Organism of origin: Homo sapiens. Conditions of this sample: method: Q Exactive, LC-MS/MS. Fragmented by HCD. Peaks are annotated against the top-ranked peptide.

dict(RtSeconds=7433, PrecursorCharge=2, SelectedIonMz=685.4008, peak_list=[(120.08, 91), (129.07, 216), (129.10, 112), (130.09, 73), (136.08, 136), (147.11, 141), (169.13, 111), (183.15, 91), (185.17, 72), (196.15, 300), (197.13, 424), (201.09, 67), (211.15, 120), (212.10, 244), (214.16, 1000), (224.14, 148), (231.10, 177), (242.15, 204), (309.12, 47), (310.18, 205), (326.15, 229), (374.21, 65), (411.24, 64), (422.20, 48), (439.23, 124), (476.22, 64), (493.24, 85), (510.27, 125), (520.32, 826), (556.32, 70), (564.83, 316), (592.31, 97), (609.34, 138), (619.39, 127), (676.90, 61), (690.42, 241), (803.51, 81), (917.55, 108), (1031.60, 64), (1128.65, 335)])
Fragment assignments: y1-H2O+ = 129.10; y1-NH3+ = 130.09; Y immonium = 136.08; y1+ = 147.11; int VP-CO = 169.13; int IP-CO = 183.15; int VP = 197.13; int IP = 211.15; int PN = 212.10; a2+ = 214.16; b2-H2O+ = 224.14; b2+ = 242.15; y2+ = 310.18; int PNN = 326.15; int PLY = 374.21; int IPNN = 439.23; int PNNLA = 510.27; y4+ = 520.32; y10-NH3++ = 556.32; y10++ = 564.83; int PNNLAV = 609.34; y5+ = 619.39; y6+ = 690.42; y7+ = 803.51; y8+ = 917.55; y9+ = 1031.60; y10+ = 1128.65
Match: QIPNNLAVPLYK, 99%
Modified residues: none
Formula: C64H104N16O17
Theoretical neutral mass: 1368.7765 Da
Error: +7.7 ppm
Matched intensity: 81%
Bonds covered: 9 of 11
Protein match: Carbamoyl-phosphate synthase [ammonia], mitochondrial (CPS1, P31327)
Location: 1059-1070
Order not shown by the fragments: Q1-I2, P9-L10